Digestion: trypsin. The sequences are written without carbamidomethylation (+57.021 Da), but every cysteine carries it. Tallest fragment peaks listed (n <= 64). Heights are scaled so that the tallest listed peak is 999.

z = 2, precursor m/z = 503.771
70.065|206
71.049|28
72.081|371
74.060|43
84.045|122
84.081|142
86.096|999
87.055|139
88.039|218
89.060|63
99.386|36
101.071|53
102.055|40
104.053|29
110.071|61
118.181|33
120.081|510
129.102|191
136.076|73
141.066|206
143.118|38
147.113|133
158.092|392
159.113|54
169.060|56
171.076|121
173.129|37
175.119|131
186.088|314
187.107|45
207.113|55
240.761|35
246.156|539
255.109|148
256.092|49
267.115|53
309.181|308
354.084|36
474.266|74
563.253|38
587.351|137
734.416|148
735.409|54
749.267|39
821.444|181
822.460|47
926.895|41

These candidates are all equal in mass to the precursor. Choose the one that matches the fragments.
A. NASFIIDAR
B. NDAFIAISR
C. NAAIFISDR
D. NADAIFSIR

The answer is NASFIIDAR, option A.

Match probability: 0.99
Fragment annotation:
imm L/I: 86.096
a1: 87.055
imm D: 88.039
imm F: 120.081
a2: 158.092
b2-17: 169.060
y1: 175.119
b2: 186.088
y2: 246.156
b3-18: 255.109
b3-17: 256.092
y4: 474.266
y5: 587.351
y6: 734.416
y7: 821.444